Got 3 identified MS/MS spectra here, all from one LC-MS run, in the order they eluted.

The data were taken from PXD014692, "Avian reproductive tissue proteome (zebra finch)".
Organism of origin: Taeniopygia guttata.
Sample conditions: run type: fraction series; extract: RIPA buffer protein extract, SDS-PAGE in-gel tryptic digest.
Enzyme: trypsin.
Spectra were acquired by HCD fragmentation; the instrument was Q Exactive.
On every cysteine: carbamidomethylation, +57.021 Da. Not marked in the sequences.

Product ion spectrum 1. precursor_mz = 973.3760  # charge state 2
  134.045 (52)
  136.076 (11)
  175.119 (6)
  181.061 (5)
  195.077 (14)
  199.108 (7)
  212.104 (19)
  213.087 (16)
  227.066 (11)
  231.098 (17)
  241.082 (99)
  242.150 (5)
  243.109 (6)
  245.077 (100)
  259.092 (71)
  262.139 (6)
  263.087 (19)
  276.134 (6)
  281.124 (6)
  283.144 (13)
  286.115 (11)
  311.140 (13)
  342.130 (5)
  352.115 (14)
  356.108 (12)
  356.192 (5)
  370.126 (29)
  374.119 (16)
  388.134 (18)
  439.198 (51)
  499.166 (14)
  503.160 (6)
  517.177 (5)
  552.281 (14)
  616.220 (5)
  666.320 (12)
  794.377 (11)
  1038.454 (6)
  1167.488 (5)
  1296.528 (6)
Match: YFQINQDEEEEEEED
Estimated confidence: confident
Could also be: none close
Peak labels:
- y(2)-H2O, 245.08
- internal-EE-H2O, 241.08
- internal-EE, 259.09
- y(1), 134.05
- b(3), 439.20
- internal-EEE-H2O, 370.13
- y(2), 263.09
- internal-EEE, 388.13
- internal-EE-CO, 231.10
- y(3)-H2O, 374.12
- b(4), 552.28
- a(2), 283.14
- b(2), 311.14
- b(5), 666.32
- b(6), 794.38
- immonium Y, 136.08
- internal-NQ, 243.11
- b(8), 1038.45
- internal-FQ, 276.13
- b(10), 1296.53
- y(4)-H2O, 503.16
- b(9), 1167.49
- internal-QI, 242.15
- internal-QIN, 356.19
- internal-EEEE, 517.18

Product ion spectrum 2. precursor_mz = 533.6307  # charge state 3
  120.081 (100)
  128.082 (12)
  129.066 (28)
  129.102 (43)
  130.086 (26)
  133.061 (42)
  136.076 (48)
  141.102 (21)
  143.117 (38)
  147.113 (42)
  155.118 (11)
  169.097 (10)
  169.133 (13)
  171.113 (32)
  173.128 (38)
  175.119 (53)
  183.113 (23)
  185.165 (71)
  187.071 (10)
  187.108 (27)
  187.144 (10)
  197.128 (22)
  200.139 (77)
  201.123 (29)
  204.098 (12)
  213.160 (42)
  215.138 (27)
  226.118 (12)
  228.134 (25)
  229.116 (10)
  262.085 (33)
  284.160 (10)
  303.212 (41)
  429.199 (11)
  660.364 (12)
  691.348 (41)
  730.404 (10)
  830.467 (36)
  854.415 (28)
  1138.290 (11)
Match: NLGLEEIGIELDKR
Estimated confidence: fairly confident
Could also be: none close
Peak labels:
- a(2), 200.14
- y(1), 175.12
- y(2), 303.21
- y(7), 830.47
- b(2), 228.13
- y(5), 660.36

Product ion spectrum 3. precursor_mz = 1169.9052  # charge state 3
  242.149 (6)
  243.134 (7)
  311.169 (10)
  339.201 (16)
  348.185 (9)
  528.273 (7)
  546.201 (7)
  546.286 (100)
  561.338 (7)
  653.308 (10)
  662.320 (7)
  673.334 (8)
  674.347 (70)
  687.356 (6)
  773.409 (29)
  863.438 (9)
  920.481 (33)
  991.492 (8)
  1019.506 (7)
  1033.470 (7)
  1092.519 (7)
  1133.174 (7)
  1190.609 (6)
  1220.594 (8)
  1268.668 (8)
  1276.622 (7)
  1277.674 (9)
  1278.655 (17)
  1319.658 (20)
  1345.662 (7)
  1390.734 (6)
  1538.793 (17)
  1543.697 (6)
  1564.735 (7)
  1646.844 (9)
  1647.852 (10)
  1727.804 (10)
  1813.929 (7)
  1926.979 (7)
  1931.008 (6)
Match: FPFFNPIQTQVFNTVYNSDDNVFVGAPTGSGK
Estimated confidence: fairly confident
Could also be: none close
Peak labels:
- y(6), 546.29
- y(8), 674.35
- y(10), 920.48
- y(9), 773.41
- b(11), 1319.66
- internal-PIQ, 339.20
- b(5), 653.31
- y(17), 1727.80
- y(4), 348.19
- b(7), 863.44
- b(10), 1220.59
- b(8), 991.49
- y(14)-H2O 2+, 673.33
- b(16)-NH3, 1926.98
- y(14)-H2O, 1345.66
- y(6)-H2O, 528.27
- y(16), 1564.74
- internal-IQ, 242.15